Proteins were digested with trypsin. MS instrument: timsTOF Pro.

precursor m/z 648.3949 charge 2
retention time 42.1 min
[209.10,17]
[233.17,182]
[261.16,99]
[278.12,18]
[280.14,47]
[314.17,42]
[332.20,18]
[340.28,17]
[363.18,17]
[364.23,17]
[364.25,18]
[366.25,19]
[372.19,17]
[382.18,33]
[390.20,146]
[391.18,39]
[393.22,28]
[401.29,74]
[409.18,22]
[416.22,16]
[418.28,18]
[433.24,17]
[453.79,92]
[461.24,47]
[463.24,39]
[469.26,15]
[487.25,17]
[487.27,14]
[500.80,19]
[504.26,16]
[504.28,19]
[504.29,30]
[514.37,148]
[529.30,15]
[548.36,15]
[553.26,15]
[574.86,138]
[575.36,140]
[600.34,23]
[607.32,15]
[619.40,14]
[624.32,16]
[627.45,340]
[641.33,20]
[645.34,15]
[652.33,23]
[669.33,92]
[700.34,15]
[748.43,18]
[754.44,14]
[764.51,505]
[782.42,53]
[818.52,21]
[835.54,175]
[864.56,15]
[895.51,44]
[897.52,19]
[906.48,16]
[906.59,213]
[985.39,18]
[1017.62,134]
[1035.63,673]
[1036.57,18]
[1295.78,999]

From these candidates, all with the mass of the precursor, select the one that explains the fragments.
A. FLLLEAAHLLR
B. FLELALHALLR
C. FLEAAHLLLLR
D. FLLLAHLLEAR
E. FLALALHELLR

Candidate C, FLEAAHLLLLR.

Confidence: 0.99
Identified fragments:
1295.78  p
1035.63  y9
764.51  y6
627.45  y5
906.59  y8
233.17  a2
835.54  y7
514.37  y4
390.20  b3
575.36  y10++ M+1
574.86  y10++
1017.62  y9-H2O
261.16  b2
453.79  y8++
669.33  b6
401.29  y3
782.42  b7
280.14  AAH internal
461.24  b4
895.51  b8
314.17  LEA internal
393.22  AAHL internal
409.18  EAAH internal
818.52  y7-NH3
418.28  y7++
209.10  AH internal
364.23  HLL internal
372.19  b3-H2O
433.24  a4